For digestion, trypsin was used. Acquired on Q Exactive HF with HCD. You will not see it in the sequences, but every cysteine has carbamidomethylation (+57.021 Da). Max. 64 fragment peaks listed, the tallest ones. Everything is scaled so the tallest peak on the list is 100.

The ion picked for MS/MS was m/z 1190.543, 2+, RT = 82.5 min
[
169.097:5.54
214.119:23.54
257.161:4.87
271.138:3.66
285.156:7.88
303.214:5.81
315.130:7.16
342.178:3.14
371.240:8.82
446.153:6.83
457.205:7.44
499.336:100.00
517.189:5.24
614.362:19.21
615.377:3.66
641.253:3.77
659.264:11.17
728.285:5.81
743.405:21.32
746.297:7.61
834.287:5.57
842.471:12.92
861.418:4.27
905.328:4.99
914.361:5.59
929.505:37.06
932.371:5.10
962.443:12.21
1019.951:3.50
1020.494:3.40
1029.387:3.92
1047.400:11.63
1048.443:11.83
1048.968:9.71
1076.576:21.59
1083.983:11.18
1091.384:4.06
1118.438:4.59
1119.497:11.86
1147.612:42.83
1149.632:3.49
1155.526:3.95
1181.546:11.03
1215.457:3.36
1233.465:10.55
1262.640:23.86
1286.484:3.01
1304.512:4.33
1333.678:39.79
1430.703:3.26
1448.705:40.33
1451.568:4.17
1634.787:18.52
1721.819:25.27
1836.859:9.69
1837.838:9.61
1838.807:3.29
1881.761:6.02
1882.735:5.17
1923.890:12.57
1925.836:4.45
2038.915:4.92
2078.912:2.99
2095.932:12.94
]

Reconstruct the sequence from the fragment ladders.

The 2+ precursor ion, m/z 1190.543, has neutral mass 2379.071 Da.

y series from the C-terminal end, starting value H2O + H+ (19.018):
y2 303.214: +284.196 = a mass that would fit K + R
y4 499.336: +196.122 = a mass that would fit P + V
y5 614.362: +115.026 = D
y6 743.405: +129.043 = E
y7 842.471: +99.066 = V
y8 929.505: +87.034 = S
y9 1076.576: +147.071 = F
y10 1147.612: +71.036 = A
y11 1262.640: +115.028 = D
y12 1333.678: +71.038 = A
y13 1448.705: +115.027 = D
y14 1634.787: +186.082 = W
y15 1721.819: +87.032 = S
y16 1836.859: +115.040 = D
y17 1923.890: +87.031 = S
y18 2038.915: +115.025 = D
y19 2095.932: +57.017 = G
From the end of the y ladder to the whole peptide (MH+): 284.15 = a mass that would fit F + H, or Q + R

b series, reading in from the N-terminus, initial value a proton (1.007):
b ion 214.119: +213.112 = a mass that would fit G + R, or N + V
b ion 285.156: +71.037 = A
b ion 342.178: +57.022 = G
b ion 457.205: +115.027 = D
b ion 659.264: +202.059 = a mass that would fit A + M, or D + S
b ion 746.297: +87.033 = S
b ion 932.371: +186.074 = W
b ion 1047.400: +115.029 = D
b ion 1118.438: +71.038 = A
b ion 1233.465: +115.027 = D
b ion 1304.512: +71.047 = A
b ion 1451.568: +147.056 = F

These singly charged ions give only part of the sequence: [gap 213.112]AGDSDSWDADAFSVED[gap 196.122][gap 284.196].

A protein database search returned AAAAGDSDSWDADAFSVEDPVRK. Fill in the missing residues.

- AAA: calculated 213.111, observed 213.112
- PV: calculated 196.121, observed 196.122
- RK: calculated 284.196, observed 284.196
Its calculated mass is 2379.061 Da, and the precursor gives 2379.071.

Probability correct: 0.99
Ions assigned: 214.119 is b3, 257.161 is a4, 271.138 is int. AAAG, 285.156 is b4, 303.214 is y2, 315.130 is int. AAGD, 342.178 is b5, 457.205 is b6, 499.336 is y4, 614.362 is y5, 641.253 is b8-H2O, 659.264 is b8, 728.285 is b9-H2O, 743.405 is y6, 746.297 is b9, 842.471 is y7, 861.418 is y15++, 914.361 is b10-H2O, 929.505 is y8, 932.371 is b10, 962.443 is y17++, 1019.951 is y18++, 1029.387 is b11-H2O, 1047.400 is b11, 1076.576 is y9, 1083.983 is y20++, 1118.438 is b12, 1119.497 is y21++, 1147.612 is y10, 1181.546 is prec-H2O++, 1215.457 is b13-H2O, 1233.465 is b13, 1262.640 is y11, 1286.484 is b14-H2O, 1304.512 is b14, 1333.678 is y12, 1430.703 is y13-H2O, 1448.705 is y13, 1451.568 is b15, 1634.787 is y14, 1721.819 is y15, 1836.859 is y16, 1881.761 is b19, 1923.890 is y17, 2038.915 is y18, 2078.912 is y19-NH3, 2095.932 is y19